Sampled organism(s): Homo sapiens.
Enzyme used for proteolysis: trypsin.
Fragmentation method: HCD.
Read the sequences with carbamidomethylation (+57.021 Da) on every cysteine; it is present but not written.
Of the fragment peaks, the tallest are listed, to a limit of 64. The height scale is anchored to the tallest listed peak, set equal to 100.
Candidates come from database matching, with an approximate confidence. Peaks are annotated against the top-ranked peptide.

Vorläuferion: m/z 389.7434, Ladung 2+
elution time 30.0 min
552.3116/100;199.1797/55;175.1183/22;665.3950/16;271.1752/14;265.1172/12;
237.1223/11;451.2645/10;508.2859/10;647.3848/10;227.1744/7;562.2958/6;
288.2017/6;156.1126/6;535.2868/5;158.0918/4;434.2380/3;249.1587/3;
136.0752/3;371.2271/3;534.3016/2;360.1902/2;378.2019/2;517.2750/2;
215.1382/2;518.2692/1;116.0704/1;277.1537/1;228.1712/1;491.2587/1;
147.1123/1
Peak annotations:
y1 +R	175.1183
y2 +I	288.2017
y3 +Y	451.2645
y4 +T	552.3116
y5 +I	665.3950
b2 +II	227.1744
y1-NH3	158.0918
y2-NH3	271.1752
y3-NH3	434.2380
y4-H2O	534.3016
y4-NH3	535.2868
y5-H2O	647.3848
a2	199.1797
internal IT	215.1382
internal TY-CO	237.1223
internal YI-CO	249.1587
internal TY	265.1172
internal YI	277.1537
internal ITY-H2O	360.1902
internal ITY	378.2019
immonium Y	136.0752
Peptide: IITYIR (65%); or LLTYIR (25%); or LLTYLR (5%)